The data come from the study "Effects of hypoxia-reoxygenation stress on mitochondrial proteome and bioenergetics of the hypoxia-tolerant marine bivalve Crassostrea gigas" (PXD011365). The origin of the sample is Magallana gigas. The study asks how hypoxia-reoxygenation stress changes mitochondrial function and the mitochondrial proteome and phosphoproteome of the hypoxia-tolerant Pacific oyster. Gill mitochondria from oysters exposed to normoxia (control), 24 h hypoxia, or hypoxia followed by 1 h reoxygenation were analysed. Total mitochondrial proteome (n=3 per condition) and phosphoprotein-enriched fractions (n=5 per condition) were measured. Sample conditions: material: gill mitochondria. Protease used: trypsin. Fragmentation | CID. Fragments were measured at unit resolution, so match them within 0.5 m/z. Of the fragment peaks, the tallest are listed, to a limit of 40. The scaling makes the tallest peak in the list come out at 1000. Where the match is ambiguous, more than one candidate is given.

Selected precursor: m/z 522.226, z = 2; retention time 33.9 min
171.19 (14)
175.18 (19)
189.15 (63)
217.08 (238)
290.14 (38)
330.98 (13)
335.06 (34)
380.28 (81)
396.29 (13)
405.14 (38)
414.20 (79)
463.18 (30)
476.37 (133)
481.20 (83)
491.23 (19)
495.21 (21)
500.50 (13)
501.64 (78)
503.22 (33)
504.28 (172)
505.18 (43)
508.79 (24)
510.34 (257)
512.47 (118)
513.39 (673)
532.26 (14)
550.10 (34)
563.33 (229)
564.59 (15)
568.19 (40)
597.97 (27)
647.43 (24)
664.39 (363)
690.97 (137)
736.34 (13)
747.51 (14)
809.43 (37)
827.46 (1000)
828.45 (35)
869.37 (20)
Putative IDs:
- SEYTSWDR, probability 99%
Modifications: none | Chemical formula: C45H62N12O17 | Explained intensity: 74% | Backbone bonds with an ion: 6 of 7 | Stretches of unproven order: S1-E2
Fragment ions: y1 175.18 | y2 290.14 | y3 476.37 | y4 563.33 | y5 664.39 | y6 827.46 | y6++ 414.20 | b2 217.08 | b3 380.28 | b4 481.20 | b5 568.19 | b7 869.37 | y5-NH3 647.43 | y6-H2O 809.43 | b4-H2O 463.18 | b6-H2O 736.34 | a2 189.15 | precursor-H2O++ 513.39 | y6 isotope 828.45